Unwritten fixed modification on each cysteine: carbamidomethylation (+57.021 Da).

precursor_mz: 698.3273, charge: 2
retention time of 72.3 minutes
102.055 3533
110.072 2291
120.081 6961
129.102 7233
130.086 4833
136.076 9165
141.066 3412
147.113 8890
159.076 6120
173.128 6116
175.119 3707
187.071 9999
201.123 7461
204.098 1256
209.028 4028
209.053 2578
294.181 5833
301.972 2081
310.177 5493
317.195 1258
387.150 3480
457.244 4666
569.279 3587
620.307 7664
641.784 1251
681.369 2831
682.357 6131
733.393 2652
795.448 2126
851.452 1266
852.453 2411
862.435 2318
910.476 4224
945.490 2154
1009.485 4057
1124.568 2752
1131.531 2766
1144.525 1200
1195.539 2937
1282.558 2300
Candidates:
1) LSGEM[Oxidation]EIYFYK - confident
Theoretical neutral mass: 1394.6428 Da
Explained intensity: 62%
Backbone bonds with an ion: 8 of 10
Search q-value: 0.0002
Observed mass: 1394.640 Da
What each peak is:
m/z 187.07: internal GE
m/z 136.08: imm Y
m/z 147.11: y1
m/z 620.31: y4
m/z 201.12: b2
m/z 129.10: y1-H2O
m/z 120.08: imm F
m/z 159.08: internal GE-CO
m/z 173.13: a2
m/z 310.18: y2
m/z 130.09: y1-NH3
m/z 457.24: y3
m/z 102.06: imm E
m/z 1195.54: y9
m/z 1131.53: y9-CH4SO
m/z 733.39: y5
m/z 862.44: y6
m/z 1282.56: y10
m/z 641.78: y10++
Probable second peptide in the scan: DGVDVDLLHDAAR, charge 2, m/z 698.35; its peaks: y1 175.12, y3 317.20, b4 387.15, y5 569.28, y7 795.45, y8 910.48, y10 1124.57

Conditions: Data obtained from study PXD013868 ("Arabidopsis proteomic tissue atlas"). The sample under study is from Arabidopsis thaliana. The sample: strain: Columbia-0; genotype: wild type. The peptides come from proteins digested with trypsin. Which instrument and fragmentation? Q Exactive HF and HCD.